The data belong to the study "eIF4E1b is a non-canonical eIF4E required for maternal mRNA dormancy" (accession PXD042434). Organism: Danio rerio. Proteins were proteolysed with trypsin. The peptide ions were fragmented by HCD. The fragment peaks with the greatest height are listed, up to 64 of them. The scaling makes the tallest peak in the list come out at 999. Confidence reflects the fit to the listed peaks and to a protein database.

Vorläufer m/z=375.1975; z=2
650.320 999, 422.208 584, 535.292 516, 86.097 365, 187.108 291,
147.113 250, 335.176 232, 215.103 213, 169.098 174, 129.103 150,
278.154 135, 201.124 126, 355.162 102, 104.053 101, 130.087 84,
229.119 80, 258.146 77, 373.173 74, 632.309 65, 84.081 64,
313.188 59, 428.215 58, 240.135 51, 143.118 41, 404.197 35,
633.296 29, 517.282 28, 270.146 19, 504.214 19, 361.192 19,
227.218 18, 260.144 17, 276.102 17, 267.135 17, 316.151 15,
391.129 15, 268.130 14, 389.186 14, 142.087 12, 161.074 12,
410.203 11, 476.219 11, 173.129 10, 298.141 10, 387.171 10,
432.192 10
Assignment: VDISGMK
Match confidence: firm
Other candidates: none
PTMs: none | Molecular formula: C31H56N8O11S | Theoretical neutral mass: 748.3789 Da | Cleavages seen: 6 of 6 | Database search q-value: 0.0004 | Protein: Large ribosomal subunit protein eL6 (rpl6, Q567N5) | Position in protein: 178-184 | Organism: Danio rerio | Neutral mass: 748.380 Da
Marked peaks: 147.113 -> y1 | 278.154 -> y2 | 335.176 -> y3 | 422.208 -> y4 | 535.292 -> y5 | 650.320 -> y6 | 215.103 -> b2 | 129.103 -> y1-H2O | 130.087 -> y1-NH3 | 260.144 -> y2-H2O | 404.197 -> y4-H2O | 517.282 -> y5-H2O | 632.309 -> y6-H2O | 633.296 -> y6-NH3 | 187.108 -> a2 | 173.129 -> internal IS-CO | 201.124 -> internal IS | 229.119 -> internal DI | 240.135 -> internal ISG-H2O | 258.146 -> internal ISG | 276.102 -> internal SGM | 298.141 -> internal DIS-H2O | 316.151 -> internal DIS | 373.173 -> internal DISG | 389.186 -> internal ISGM | 84.081 -> Imm-K-NH3 | 86.097 -> Imm-L/I | 104.053 -> Imm-M